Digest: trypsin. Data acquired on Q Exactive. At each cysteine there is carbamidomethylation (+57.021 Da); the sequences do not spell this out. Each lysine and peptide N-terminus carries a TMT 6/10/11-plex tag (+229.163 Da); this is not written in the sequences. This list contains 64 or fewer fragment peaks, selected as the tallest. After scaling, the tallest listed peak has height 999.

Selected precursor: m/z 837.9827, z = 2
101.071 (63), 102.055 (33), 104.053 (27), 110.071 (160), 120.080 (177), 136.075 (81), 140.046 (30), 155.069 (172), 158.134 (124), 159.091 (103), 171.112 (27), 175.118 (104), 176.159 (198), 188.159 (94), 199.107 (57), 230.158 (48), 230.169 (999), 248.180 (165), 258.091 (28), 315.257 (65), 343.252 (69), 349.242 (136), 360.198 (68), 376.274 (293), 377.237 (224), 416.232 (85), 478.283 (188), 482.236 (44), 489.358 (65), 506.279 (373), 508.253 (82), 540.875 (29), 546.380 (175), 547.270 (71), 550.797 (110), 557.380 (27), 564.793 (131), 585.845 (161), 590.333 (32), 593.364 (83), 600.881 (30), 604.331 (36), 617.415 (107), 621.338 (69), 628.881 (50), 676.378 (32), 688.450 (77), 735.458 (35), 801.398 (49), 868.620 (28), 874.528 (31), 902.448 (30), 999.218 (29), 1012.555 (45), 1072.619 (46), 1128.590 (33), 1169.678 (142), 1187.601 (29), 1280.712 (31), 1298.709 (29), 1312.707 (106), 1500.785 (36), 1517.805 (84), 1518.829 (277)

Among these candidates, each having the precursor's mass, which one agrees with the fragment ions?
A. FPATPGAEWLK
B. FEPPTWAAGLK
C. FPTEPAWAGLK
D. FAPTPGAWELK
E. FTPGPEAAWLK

Pick B, FEPPTWAAGLK. b and y ions matched: 4 for A, 10 for B, 7 for C, 4 for D and 5 for E.

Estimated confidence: 0.99
Peak annotations: 102.06: imm E, 120.08: imm F, 159.09: imm W, 230.17: intact tag, 349.24: a1, 376.27: y1, 377.24: b1, 478.28: a2, 482.24: internal PPTW, 489.36: y2, 506.28: b2, 546.38: y3, 617.42: y4, 688.45: y5, 874.53: y6, 1072.62: y8, 1169.68: y9, 1280.71: y10-H2O